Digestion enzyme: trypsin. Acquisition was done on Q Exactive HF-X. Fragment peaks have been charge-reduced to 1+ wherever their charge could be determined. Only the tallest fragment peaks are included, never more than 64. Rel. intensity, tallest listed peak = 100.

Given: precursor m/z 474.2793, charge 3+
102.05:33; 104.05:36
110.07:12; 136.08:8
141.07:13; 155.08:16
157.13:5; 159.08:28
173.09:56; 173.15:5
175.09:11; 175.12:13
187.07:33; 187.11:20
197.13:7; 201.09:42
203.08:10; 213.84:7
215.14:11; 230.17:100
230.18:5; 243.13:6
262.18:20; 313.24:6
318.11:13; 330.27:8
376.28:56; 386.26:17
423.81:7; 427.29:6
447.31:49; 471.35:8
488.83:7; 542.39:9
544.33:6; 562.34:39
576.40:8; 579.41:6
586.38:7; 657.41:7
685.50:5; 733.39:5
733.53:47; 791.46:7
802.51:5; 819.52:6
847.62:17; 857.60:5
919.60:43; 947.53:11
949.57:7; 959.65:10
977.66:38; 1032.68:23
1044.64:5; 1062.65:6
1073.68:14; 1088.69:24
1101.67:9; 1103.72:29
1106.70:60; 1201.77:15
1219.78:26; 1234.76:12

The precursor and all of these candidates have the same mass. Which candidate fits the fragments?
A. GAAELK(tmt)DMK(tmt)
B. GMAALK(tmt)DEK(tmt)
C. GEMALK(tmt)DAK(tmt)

C, namely GEMALK(tmt)DAK(tmt). The b and y ion matches total 1 for A, 1 for B and 9 for C.

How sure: 99%
Matched peaks: E immonium at 102.05; M immonium at 104.05; a2 at 159.08; b2 at 187.07; tag ion at 230.17; b3 at 318.11; y1 at 376.28; y2 at 447.31; internal ALK(tmt) at 542.39; y3-H2O at 544.33; y3 at 562.34; internal LK(tmt)D at 586.38; internal ALK(tmt)D at 657.41; y4 at 919.60; y5 at 1032.68; y6 at 1103.72; y7 at 1234.76